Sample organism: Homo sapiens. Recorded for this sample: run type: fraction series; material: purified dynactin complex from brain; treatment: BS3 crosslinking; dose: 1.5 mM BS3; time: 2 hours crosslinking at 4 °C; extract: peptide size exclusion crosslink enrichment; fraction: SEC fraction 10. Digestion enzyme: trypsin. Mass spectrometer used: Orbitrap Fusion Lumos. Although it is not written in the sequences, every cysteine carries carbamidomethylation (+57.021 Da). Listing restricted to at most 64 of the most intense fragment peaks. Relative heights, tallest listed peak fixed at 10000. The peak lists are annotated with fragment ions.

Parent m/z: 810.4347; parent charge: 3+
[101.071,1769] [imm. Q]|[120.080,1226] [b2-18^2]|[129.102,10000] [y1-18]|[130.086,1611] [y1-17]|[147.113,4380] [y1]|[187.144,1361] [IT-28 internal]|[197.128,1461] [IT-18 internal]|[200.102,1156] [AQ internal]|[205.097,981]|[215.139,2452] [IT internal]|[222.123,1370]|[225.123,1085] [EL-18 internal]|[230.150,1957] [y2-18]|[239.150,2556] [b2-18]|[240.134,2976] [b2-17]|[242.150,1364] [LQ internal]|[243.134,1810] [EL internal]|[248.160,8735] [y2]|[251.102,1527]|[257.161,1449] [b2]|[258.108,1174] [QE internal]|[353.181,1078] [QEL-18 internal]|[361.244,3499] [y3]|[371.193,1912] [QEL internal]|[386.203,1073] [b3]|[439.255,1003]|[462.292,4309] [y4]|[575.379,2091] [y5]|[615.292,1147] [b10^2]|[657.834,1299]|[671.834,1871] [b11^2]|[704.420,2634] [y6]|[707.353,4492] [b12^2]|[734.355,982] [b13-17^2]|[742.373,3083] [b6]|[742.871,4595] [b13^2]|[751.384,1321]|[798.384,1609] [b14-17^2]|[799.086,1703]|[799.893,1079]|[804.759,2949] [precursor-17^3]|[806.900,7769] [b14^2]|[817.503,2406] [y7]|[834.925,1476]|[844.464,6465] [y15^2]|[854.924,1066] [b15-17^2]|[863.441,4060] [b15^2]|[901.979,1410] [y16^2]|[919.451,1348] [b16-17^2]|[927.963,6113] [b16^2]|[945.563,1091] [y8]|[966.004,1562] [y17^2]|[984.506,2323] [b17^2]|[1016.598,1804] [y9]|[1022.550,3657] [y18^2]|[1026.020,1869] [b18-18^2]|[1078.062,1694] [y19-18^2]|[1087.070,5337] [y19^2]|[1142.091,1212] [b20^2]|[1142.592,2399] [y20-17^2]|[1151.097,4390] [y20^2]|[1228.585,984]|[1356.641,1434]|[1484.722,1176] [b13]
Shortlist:
#1 KQELQDERDSLAAQLEITLTK (prob. 0.99)
Modified residues: none
Formula: C103H177N29O38
Monoisotopic mass: 2428.2809 Da
Precursor mass error: +0.6 ppm
Protein: Rho-associated protein kinase 2 (ROCK2, O75116)
Location: 901-921
Residues whose order the peaks leave open: E7-S10